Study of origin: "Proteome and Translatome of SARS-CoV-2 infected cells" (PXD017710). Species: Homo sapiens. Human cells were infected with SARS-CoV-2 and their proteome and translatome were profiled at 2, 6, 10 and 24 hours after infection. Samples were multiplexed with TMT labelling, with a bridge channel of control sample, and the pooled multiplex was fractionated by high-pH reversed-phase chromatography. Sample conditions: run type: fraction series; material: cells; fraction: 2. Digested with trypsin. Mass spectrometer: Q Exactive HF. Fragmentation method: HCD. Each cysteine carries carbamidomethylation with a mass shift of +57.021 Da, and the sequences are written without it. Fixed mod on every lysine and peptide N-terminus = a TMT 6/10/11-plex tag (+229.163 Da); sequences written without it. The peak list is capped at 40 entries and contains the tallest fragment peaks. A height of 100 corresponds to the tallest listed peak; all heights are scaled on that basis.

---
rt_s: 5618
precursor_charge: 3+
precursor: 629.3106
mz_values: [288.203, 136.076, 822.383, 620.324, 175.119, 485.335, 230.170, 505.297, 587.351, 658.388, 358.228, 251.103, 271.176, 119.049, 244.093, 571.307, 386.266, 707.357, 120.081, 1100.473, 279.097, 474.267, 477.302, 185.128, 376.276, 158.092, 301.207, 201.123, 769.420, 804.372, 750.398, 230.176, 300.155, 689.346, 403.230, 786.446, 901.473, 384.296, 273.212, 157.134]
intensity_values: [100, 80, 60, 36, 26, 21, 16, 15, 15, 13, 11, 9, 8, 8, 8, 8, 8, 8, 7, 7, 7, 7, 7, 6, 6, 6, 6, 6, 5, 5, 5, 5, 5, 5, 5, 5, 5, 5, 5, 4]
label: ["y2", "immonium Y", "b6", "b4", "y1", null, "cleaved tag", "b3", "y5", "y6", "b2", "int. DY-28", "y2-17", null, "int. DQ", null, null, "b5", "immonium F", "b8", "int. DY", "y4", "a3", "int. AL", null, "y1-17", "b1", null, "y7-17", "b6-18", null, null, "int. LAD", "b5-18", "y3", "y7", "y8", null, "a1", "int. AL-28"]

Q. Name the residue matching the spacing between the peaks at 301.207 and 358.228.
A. Gap of 57.021 observed, consistent with residue mass 57.021 for glycine (G).

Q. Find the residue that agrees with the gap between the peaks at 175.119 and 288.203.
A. A residue mass of 113.084, that of leucine or isoleucine (L/I), matches the observed gap of 113.084.

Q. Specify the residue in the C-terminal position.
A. Residue: arginine (R).

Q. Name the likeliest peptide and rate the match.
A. AGFDSDYDQALADIR (0.99)

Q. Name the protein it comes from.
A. DNA mismatch repair protein Msh6 (MSH6, P52701), residues 931 to 945.

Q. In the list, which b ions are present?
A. b1, b2, b3, b4, b5, b6 and b8.

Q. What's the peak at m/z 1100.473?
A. m/z 1100.473, ion b8, the first 8 residues (AGFDSDYD), charge 1+.